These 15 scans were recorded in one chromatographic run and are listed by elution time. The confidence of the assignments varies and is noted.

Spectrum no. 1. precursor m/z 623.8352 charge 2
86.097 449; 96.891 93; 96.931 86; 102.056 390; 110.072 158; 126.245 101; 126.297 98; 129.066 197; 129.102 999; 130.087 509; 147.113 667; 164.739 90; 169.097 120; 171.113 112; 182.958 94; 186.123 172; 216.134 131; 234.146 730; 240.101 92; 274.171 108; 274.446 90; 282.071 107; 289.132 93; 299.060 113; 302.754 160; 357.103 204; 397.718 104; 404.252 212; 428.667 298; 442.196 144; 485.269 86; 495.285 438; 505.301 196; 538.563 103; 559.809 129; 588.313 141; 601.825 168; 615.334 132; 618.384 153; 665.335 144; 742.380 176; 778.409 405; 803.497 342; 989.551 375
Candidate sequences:
#1 AGEGEK(+57.02)LTGLSK | 75%
Interpreted peaks:
* 86.097 = imm L/I
* 102.056 = imm E
* 129.066 = b2+
* 129.102 = y1-H2O+
* 130.087 = y1-NH3+
* 147.113 = y1+
* 171.113 = internal-GL
* 216.134 = y2-H2O+
* 234.146 = y2+
* 240.101 = b3-H2O+
* 404.252 = y4+
* 495.285 = y9++
* 505.301 = y5+
* 559.809 = y10++
* 588.313 = y11++
* 618.384 = y6+
* 742.380 = b7+
* 803.497 = y7+

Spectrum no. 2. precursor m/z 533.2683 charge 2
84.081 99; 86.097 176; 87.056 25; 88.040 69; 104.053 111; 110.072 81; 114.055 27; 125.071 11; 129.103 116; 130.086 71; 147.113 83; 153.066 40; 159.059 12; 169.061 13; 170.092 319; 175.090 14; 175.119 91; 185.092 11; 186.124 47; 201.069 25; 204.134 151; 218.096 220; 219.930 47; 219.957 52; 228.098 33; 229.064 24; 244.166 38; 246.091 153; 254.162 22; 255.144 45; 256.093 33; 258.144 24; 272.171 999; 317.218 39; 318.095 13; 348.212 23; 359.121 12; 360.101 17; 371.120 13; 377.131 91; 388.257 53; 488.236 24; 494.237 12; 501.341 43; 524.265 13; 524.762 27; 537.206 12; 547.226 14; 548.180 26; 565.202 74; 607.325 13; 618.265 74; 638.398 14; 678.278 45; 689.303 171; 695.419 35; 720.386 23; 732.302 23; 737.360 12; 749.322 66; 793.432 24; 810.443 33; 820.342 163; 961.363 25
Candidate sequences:
#1 (+26.02)-DNDGHLALGK | 90%
Interpreted peaks:
* 84.081 = imm K-NH3
* 86.097 = imm L/I
* 87.056 = imm N
* 88.040 = imm D
* 110.072 = imm H
* 114.055 = a1+
* 129.103 = y1-H2O+
* 130.086 = y1-NH3+
* 147.113 = y1+
* 186.124 = y2-H2O+
* 204.134 = y2+
* 228.098 = a2+
* 256.093 = b2+
* 317.218 = y3+
* 348.212 = y7++
* 371.120 = b3+
* 388.257 = y4+
* 501.341 = y5+
* 524.265 = parent-H2O++
* 524.762 = parent-NH3++
* 537.206 = a5+
* 565.202 = b5+
* 638.398 = y6+
* 678.278 = b6+
* 695.419 = y7+
* 749.322 = b7+
* 810.443 = y8+

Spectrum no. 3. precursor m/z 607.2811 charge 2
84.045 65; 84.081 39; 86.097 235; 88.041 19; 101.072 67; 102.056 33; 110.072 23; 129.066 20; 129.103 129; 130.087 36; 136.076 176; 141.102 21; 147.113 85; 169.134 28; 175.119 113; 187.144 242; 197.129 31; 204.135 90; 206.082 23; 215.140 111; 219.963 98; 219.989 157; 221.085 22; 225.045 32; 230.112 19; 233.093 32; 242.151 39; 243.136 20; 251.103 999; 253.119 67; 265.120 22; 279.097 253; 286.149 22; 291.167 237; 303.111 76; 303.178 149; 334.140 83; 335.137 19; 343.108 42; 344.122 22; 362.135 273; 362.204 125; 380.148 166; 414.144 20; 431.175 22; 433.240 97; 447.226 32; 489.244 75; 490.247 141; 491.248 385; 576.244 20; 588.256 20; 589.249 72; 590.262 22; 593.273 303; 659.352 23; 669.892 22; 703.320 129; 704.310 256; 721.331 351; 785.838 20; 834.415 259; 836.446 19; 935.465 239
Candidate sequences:
#1 DYTLQC(+57.02)AASGK | 99%
Interpreted peaks:
* 84.045 = imm Q-NH3
* 84.081 = imm K-NH3
* 86.097 = imm L/I
* 88.041 = a1+
* 101.072 = imm Q
* 129.103 = y1-H2O+
* 130.087 = y1-NH3+
* 136.076 = imm Y
* 147.113 = y1+
* 187.144 = internal-TL-CO
* 197.129 = internal-TL-H2O
* 204.135 = y2+
* 215.140 = internal-TL
* 230.112 = internal-AAS
* 242.151 = internal-LQ
* 251.103 = a2+
* 265.120 = internal-YT
* 279.097 = b2+
* 291.167 = y3+
* 303.111 = internal-C(+57.02)AA
* 362.135 = b3-H2O+
* 362.204 = y4+
* 380.148 = b3+
* 431.175 = internal-QC(+57.02)AA
* 433.240 = y5+
* 576.244 = y6-NH3+
* 593.273 = y6+
* 703.320 = y7-H2O+
* 704.310 = y7-NH3+
* 721.331 = y7+
* 834.415 = y8+
* 935.465 = y9+

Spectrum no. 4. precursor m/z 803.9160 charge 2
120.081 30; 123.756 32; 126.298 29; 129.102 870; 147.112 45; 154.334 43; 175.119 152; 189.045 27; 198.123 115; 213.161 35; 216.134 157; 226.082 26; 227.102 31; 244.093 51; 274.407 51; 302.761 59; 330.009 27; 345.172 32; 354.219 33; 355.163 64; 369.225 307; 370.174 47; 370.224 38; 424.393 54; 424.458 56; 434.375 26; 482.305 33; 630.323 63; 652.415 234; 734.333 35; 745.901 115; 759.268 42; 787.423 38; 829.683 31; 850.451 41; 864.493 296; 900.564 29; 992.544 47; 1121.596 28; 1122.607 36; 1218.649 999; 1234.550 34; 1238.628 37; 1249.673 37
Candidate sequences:
#1 DGSKPEQPDLGIPPR via the M+1 peak | 99%
Interpreted peaks:
* 175.119 = y1+
* 198.123 = internal-SK-H2O
* 216.134 = internal-SK
* 227.102 = internal-PE
* 355.163 = internal-PEQ
* 369.225 = y3+
* 370.174 = b4-H2O+
* 482.305 = y4+
* 652.415 = y6+
* 745.901 = y14++
* 864.493 = y8+
* 992.544 = y9+
* 1121.596 = y10+
* 1122.607 = y10+ isotope
* 1218.649 = y11+

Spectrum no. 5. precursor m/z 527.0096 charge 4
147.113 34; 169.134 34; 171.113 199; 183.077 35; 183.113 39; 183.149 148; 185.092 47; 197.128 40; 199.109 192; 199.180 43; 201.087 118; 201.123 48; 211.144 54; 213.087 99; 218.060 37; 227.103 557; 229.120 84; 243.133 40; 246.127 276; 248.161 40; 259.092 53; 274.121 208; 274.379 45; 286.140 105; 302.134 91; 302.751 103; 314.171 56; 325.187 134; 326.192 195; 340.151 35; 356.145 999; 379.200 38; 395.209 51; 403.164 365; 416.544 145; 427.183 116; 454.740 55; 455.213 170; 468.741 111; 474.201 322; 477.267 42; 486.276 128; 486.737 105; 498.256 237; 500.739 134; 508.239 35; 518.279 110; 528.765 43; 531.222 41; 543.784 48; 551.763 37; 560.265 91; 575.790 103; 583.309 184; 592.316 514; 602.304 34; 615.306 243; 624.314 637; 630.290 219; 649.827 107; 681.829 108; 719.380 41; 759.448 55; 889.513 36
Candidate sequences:
#1 C(+57.02)LEAVGLDPDM(+15.99)YR(+14.02)IGHTK | 70%
#2 C(+57.02)LEAVGLDPD(+14.02)M(+15.99)YRIGHTK | 10%
The doubt is over which residue is modified.
Interpreted peaks (top candidate):
* 147.113 = y1+
* 246.127 = a2+
* 248.161 = y2+
* 274.121 = b2+
* 286.140 = internal-GLD
* 314.171 = internal-LEA
* 403.164 = b3+
* 416.544 = y10+++
* 474.201 = b4+
* 486.276 = y8-CH4SO++
* 518.279 = y8++
* 575.790 = y9++
* 592.316 = y10-CH4SO++
* 615.306 = y10-H2O++
* 624.314 = y10++
* 630.290 = b6+
* 649.827 = y11-CH4SO++
* 681.829 = y11++

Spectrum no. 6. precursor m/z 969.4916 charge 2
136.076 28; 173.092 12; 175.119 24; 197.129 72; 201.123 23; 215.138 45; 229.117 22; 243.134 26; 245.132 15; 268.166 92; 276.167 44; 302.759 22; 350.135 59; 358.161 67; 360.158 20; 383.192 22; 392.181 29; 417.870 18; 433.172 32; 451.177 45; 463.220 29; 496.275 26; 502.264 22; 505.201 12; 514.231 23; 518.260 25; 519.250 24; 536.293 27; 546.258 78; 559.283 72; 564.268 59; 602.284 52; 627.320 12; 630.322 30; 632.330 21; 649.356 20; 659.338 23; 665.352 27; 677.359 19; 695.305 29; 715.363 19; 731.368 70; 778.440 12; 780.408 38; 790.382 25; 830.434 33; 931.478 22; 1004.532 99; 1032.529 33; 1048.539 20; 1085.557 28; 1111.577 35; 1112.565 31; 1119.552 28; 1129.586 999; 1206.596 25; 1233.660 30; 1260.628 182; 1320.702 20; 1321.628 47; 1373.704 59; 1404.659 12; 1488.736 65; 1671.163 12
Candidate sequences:
#1 LTAYDLMPTTVTAGPETR via the M+1 peak | 99%
Interpreted peaks:
* 136.076 = imm Y
* 173.092 = internal-TA
* 175.119 = y1+
* 197.129 = b2-H2O+
* 201.123 = internal-TV
* 215.138 = b2+
* 229.117 = internal-DL
* 245.132 = internal-LM
* 268.166 = b3-H2O+
* 276.167 = y2+
* 350.135 = internal-AYD
* 360.158 = internal-DLM
* 392.181 = internal-YDL
* 463.220 = internal-AYDL
* 502.264 = y4+
* 546.258 = b5-H2O+
* 559.283 = y5+
* 564.268 = b5+
* 630.322 = y6+
* 649.356 = a6+
* 659.338 = b6-H2O+
* 677.359 = b6+
* 731.368 = y7+
* 790.382 = b7-H2O+
* 830.434 = y8+
* 931.478 = y9+
* 1032.529 = y10+
* 1111.577 = y11-H2O+
* 1112.565 = y11-NH3+
* 1129.586 = y11+
* 1206.596 = b11+
* 1260.628 = y12+
* 1373.704 = y13+
* 1488.736 = y14+

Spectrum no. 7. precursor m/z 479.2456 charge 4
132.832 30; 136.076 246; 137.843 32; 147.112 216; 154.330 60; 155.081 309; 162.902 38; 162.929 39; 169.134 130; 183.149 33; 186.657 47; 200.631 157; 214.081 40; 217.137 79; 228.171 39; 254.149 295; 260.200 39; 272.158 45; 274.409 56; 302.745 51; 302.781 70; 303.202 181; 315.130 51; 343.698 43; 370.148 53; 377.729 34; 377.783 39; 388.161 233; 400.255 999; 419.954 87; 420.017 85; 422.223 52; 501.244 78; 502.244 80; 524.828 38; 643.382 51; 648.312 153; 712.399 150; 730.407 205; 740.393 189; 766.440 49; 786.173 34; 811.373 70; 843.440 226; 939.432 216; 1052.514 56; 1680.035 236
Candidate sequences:
#1 SYHIFYQIMSGSVPGVK via the M+1 peak | 99%
Interpreted peaks:
* 136.076 = imm Y
* 147.112 = y1+
* 155.081 = internal-PG
* 200.631 = y4++
* 228.171 = y2-H2O+
* 254.149 = internal-VPG
* 303.202 = y3+
* 370.148 = b3-H2O+
* 388.161 = b3+
* 400.255 = y4+
* 422.223 = y9-H2O++
* 501.244 = b4+
* 502.244 = b4+ isotope
* 643.382 = y7+
* 648.312 = b5+
* 712.399 = y8-H2O+
* 730.407 = y8+
* 811.373 = b6+
* 843.440 = y9-H2O+
* 939.432 = b7+
* 1052.514 = b8+

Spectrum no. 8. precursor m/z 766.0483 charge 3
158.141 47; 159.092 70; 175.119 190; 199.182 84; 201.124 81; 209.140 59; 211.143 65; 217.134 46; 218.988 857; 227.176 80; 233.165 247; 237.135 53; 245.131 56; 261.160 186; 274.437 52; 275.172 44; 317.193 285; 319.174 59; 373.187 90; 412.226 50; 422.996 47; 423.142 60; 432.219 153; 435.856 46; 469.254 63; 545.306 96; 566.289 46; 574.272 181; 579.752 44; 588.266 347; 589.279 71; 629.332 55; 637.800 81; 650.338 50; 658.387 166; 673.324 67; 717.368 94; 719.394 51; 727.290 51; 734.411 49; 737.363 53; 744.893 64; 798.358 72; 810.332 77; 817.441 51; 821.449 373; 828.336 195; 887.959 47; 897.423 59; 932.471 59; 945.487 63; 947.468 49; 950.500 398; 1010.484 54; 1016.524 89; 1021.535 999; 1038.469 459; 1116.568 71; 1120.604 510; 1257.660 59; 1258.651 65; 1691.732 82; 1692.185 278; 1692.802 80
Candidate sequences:
#1 LDNC(+57.02)HSTPLHVAEYLLDAAR via the M+1 peak | 99%
Interpreted peaks:
* 175.119 = y1+
* 199.182 = internal-LL-CO
* 201.124 = a2+
* 209.140 = internal-HV-CO
* 211.143 = internal-PL
* 227.176 = internal-LL
* 237.135 = internal-HV
* 317.193 = y3+
* 432.219 = y4+
* 545.306 = y5+
* 579.752 = b10-NH3++
* 588.266 = b10++
* 629.332 = y11++
* 637.800 = b11++
* 658.387 = y6+
* 673.324 = b12++
* 727.290 = b6+
* 734.411 = y13++
* 810.332 = b7-H2O+
* 821.449 = y7+
* 828.336 = b7+
* 887.959 = y16-H2O++
* 932.471 = b16++
* 950.500 = y8+
* 1021.535 = y9+
* 1038.469 = b9+
* 1120.604 = y10+
* 1257.660 = y11+

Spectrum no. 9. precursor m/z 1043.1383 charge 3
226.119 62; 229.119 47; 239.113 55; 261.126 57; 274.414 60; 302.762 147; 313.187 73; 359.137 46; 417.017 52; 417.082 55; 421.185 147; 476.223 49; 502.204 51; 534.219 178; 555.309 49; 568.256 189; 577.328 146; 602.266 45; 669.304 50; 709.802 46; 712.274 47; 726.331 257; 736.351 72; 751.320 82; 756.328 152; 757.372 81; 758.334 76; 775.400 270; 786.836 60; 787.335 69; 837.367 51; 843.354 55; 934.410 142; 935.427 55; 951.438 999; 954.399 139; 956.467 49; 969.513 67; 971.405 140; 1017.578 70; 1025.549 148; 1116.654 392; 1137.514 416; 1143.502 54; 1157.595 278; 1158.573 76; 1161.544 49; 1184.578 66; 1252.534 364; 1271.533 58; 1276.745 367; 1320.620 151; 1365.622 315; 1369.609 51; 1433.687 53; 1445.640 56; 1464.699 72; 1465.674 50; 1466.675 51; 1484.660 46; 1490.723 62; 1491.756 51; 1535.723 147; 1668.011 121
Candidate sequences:
#1 QAIDDDANQTAQM(+15.99)TAAVLDWPQGTFC(+57.02)NK via the M+2 peak | 98%
Interpreted peaks:
* 226.119 = internal-PQ
* 229.119 = internal-ID
* 313.187 = b3+
* 421.185 = y3+
* 476.223 = y8++
* 568.256 = y4+
* 669.304 = y5+
* 712.274 = b7-NH3+
* 726.331 = y6+
* 837.367 = y7-NH3+
* 843.354 = b8+
* 934.410 = y8-NH3+
* 951.438 = y8+
* 954.399 = b9-NH3+
* 971.405 = b9+
* 1137.514 = y9+
* 1143.502 = b11+
* 1252.534 = y10+
* 1271.533 = b12+
* 1365.622 = y11+
* 1464.699 = y12+
* 1535.723 = y13+

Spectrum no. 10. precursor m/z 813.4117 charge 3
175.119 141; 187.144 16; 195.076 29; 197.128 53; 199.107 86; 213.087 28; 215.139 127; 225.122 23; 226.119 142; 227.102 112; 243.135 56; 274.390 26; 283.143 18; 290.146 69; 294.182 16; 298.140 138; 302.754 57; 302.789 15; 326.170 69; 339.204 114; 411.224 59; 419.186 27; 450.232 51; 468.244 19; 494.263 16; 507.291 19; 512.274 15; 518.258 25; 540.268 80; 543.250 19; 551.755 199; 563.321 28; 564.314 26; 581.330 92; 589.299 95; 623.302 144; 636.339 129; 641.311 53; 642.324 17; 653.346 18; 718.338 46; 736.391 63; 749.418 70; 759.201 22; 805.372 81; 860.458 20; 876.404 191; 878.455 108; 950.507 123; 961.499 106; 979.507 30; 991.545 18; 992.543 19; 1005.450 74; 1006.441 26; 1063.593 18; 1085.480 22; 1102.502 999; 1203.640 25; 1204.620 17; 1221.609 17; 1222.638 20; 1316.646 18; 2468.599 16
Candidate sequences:
#1 ELPQLPAELETIPEASEAVEDR via the M+2 peak | 99%
Interpreted peaks:
* 175.119 = y1+
* 199.107 = internal-PE-CO
* 215.139 = a2+
* 225.122 = b2-H2O+
* 226.119 = internal-PQ
* 227.102 = internal-PE
* 243.135 = b2+
* 290.146 = y2+
* 298.140 = internal-PAE
* 339.204 = internal-LPQ
* 411.224 = internal-LPAE
* 419.186 = y3+
* 450.232 = b4-H2O+
* 468.244 = b4+
* 507.291 = internal-PQLPA
* 518.258 = y4+
* 540.268 = internal-PAELE
* 543.250 = y10-NH3++
* 551.755 = y10++
* 563.321 = b5-H2O+
* 581.330 = b5+
* 589.299 = y5+
* 636.339 = internal-PQLPAE
* 641.311 = internal-PAELET
* 718.338 = y6+
* 749.418 = b7+
* 805.372 = y7+
* 860.458 = b8-H2O+
* 876.404 = y8+
* 878.455 = b8+
* 991.545 = b9+
* 992.543 = b9+ isotope
* 1005.450 = y9+
* 1085.480 = y10-NH3+
* 1102.502 = y10+
* 1203.640 = b11-H2O+
* 1204.620 = b11-NH3+
* 1316.646 = y12+

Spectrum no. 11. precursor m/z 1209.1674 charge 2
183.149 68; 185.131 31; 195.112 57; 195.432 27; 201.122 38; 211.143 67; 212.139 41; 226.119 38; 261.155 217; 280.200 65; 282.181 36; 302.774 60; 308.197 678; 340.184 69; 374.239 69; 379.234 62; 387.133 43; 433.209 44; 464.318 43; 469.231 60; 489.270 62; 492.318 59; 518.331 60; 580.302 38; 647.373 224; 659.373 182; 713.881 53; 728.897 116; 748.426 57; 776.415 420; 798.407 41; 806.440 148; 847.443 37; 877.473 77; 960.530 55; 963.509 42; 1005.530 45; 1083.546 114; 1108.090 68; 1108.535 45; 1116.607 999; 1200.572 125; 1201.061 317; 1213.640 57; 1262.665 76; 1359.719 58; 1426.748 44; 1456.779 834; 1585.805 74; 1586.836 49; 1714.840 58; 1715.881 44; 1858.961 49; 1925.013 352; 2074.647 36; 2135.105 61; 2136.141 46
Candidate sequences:
#1 ALPPLPLEEPPGTVQAFGLDINK via the M+1 peak | 99%
Interpreted peaks:
* 183.149 = internal-LP-CO
* 185.131 = b2+
* 195.112 = internal-PP
* 201.122 = internal-TV
* 211.143 = internal-LP
* 261.155 = y2+
* 282.181 = b3+
* 308.197 = internal-LPP
* 340.184 = internal-PLE
* 374.239 = y3+
* 379.234 = b4+
* 433.209 = internal-FGLD
* 469.231 = internal-PLEE
* 489.270 = y4+
* 492.318 = b5+
* 518.331 = internal-PPLPL
* 647.373 = internal-PPLPLE
* 659.373 = y6+
* 728.897 = y14++
* 806.440 = y7+
* 877.473 = y8+
* 960.530 = b9+
* 1005.530 = y9+
* 1108.090 = y21-NH3++
* 1116.607 = y21++
* 1262.665 = y12+
* 1359.719 = y13+
* 1456.779 = y14+
* 1585.805 = y15+
* 1714.840 = y16+
* 1925.013 = y18+
* 2135.105 = y20+

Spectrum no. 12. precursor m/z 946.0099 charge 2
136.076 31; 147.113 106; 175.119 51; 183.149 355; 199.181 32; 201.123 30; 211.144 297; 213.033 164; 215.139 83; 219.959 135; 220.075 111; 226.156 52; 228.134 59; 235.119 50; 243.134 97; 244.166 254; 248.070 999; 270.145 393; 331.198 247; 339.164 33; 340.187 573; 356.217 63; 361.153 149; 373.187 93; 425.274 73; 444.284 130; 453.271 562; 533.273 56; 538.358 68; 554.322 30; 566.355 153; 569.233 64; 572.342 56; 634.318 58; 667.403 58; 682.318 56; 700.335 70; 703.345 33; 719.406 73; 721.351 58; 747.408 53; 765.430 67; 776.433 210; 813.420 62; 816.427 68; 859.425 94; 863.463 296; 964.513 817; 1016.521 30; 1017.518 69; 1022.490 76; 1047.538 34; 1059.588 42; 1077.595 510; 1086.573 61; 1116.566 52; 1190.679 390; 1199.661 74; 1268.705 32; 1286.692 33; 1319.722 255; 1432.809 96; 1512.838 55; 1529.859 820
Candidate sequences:
#1 SC(+57.02)IPLELITSGFQLSPK via the M+1 peak | 99%
Interpreted peaks:
* 147.113 = y1+
* 183.149 = internal-IP-CO
* 201.123 = internal-LS
* 211.144 = internal-IP
* 215.139 = internal-IT
* 220.075 = a2+
* 226.156 = y2-H2O+
* 243.134 = internal-LE
* 244.166 = y2+
* 248.070 = b2+
* 331.198 = y3+
* 340.187 = internal-PLE
* 356.217 = internal-LEL
* 361.153 = b3+
* 444.284 = y4+
* 453.271 = internal-IPLE
* 566.355 = internal-PLELI
* 572.342 = y5+
* 667.403 = internal-PLELIT
* 682.318 = b6-H2O+
* 700.335 = b6+
* 719.406 = y6+
* 765.430 = y14++
* 776.433 = y7+
* 813.420 = b7+
* 863.463 = y8+
* 964.513 = y9+
* 1059.588 = y10-H2O+
* 1077.595 = y10+
* 1190.679 = y11+
* 1319.722 = y12+
* 1432.809 = y13+
* 1512.838 = y14-NH3+
* 1529.859 = y14+

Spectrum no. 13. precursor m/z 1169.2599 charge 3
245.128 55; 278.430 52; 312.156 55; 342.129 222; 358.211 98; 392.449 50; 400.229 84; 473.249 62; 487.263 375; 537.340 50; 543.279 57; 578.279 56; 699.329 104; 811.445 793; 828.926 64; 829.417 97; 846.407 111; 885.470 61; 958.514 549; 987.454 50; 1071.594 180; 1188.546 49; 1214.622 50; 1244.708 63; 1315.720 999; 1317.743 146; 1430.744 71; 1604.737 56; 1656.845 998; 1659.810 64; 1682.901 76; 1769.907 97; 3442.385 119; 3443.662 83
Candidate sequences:
#1 VESNLSTSNTATSLDTILPEDPFLFPQVSPQR via the M+2 peak | 75%
#2 VESNLSTSN(+0.98)TATSLDTILPEDPFLFPQVSPQR via the M+1 peak | 15%
Deamidation and a 13C precursor both add about 1 Da.
Interpreted peaks (top candidate):
* 245.128 = internal-PF
* 342.129 = internal-PED
* 358.211 = internal-PFL
* 400.229 = y3+
* 487.263 = y4+
* 543.279 = b5+
* 811.445 = y7+
* 828.926 = y14++
* 885.470 = y15++
* 958.514 = y8+
* 1071.594 = y9+
* 1188.546 = b12-NH3+
* 1315.720 = y11+
* 1430.744 = y12+
* 1604.737 = b16-NH3+
* 1656.845 = y14+

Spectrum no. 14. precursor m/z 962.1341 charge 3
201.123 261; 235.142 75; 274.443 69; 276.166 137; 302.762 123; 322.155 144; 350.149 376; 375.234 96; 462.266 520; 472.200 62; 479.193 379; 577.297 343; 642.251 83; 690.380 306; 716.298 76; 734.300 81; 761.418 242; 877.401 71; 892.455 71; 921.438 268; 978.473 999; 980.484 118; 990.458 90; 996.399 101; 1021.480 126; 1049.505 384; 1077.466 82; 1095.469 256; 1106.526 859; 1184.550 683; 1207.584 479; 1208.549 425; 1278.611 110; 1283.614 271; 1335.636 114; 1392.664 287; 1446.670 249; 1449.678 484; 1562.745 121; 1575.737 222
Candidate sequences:
#1 SLMSGEEFDVLIIGGGATGAGC(+57.02)ALDSVTR via the M+1 peak | 99%
Interpreted peaks:
* 201.123 = b2+
* 276.166 = y2+
* 375.234 = y3+
* 462.266 = y4+
* 577.297 = y5+
* 690.380 = y6+
* 716.298 = b7-H2O+
* 734.300 = b7+
* 761.418 = y7+
* 921.438 = y8+
* 978.473 = y9+
* 996.399 = b9+
* 1049.505 = y10+
* 1077.466 = b10-H2O+
* 1095.469 = b10+
* 1106.526 = y11+
* 1207.584 = y12+
* 1208.549 = b11+
* 1278.611 = y13+
* 1335.636 = y14+
* 1392.664 = y15+
* 1449.678 = y16+
* 1562.745 = y17+

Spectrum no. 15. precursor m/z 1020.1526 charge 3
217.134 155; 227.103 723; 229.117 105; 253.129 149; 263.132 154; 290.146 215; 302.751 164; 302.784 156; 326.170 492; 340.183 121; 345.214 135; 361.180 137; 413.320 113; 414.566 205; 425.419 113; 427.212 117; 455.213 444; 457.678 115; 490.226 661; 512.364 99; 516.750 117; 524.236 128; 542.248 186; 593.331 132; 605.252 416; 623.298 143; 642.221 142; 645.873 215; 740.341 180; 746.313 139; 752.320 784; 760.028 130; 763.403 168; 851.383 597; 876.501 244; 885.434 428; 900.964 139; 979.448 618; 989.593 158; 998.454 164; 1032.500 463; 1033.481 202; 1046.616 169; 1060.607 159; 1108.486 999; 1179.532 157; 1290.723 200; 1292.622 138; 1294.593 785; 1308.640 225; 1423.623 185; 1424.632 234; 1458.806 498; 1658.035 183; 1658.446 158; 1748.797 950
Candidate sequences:
#1 NGVQNMLQFYIPEVESVEQVFDEADR via the M+2 peak | 99%
Interpreted peaks:
* 227.103 = internal-PE
* 229.117 = internal-EV
* 253.129 = b3-H2O+
* 290.146 = y2+
* 326.170 = internal-PEV
* 361.180 = y3+
* 455.213 = internal-PEVE
* 490.226 = y4+
* 542.248 = internal-PEVES
* 605.252 = y5+
* 740.341 = b7-NH3+
* 752.320 = y6+
* 851.383 = y7+
* 979.448 = y8+
* 1032.500 = b9+
* 1108.486 = y9+
* 1294.593 = y11+
* 1308.640 = b11+
* 1423.623 = y12+
* 1424.632 = y12+ isotope
* 1748.797 = y15+

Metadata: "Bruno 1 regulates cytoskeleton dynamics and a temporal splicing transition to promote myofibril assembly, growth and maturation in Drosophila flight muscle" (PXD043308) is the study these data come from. This sample is of Drosophila melanogaster origin. Experimental condition: material: flight muscle. Digestion protease: trypsin. The measurements used Q Exactive HF as the mass spectrometer and HCD for fragmentation.